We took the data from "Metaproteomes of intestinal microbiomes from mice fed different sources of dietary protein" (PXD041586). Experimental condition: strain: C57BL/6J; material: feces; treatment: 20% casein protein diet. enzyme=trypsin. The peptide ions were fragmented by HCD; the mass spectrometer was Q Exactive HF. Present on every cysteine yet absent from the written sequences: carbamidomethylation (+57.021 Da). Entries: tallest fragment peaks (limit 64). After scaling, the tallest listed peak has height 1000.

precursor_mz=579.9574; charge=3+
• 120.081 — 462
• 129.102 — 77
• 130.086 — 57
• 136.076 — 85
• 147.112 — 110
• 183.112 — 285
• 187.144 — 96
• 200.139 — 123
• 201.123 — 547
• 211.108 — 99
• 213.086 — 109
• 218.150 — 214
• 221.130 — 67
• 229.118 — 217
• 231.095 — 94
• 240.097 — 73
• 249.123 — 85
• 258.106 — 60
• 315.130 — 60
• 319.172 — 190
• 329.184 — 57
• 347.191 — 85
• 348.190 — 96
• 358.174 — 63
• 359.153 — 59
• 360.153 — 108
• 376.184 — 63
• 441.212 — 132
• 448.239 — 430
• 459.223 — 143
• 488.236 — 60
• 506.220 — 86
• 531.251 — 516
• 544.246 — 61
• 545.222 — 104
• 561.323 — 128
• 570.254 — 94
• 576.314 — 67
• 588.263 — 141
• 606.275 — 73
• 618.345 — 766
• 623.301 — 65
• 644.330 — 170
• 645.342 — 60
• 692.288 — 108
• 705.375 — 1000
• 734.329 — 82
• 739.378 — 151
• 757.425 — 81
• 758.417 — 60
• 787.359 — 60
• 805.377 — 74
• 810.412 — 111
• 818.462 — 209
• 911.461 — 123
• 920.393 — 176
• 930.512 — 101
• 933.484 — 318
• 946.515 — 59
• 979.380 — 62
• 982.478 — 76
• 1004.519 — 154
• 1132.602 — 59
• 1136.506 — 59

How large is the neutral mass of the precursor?
1736.850 Da, which is the difference m/z − 1.00728 multiplied by 3.

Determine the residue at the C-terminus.
K (lysine).

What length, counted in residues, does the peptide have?
Residues: 16.

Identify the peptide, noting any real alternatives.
{"EVFTEQADLSGITEAK": "99%"}

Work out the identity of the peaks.
imm F at 120.081, y1-H2O at 129.102, y1-NH3 at 130.086, y1 at 147.112, y2-H2O at 200.139, a2 at 201.123, b2-H2O at 211.108, internal TE-H2O at 213.086, y2 at 218.150, internal FT-CO at 221.130, b2 at 229.118, internal TE at 231.095, internal EQ-H2O at 240.097, internal FT at 249.123, internal EQ at 258.106, internal QAD at 315.130, y3-H2O at 329.184, y3 at 347.191, a3 at 348.190, b3-H2O at 358.174, internal TEQ at 359.153, b3 at 376.184, y4 at 448.239, b4-H2O at 459.223, internal FTEQ at 506.220, y5 at 561.323, b5-H2O at 588.263, b5 at 606.275, y6 at 618.345, y7 at 705.375, b6 at 734.329, b7-H2O at 787.359, b7 at 805.377, y8 at 818.462, b8 at 920.393, y9 at 933.484, y10 at 1004.519

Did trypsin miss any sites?
Zero missed sites.

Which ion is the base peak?
The ion y7 gives the peak at m/z 705.375; it corresponds to the last 7 residues (SGITEAK), charge 1+.

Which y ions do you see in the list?
y1, y2, y3, y4, y5, y6, y7, y8, y9 and y10.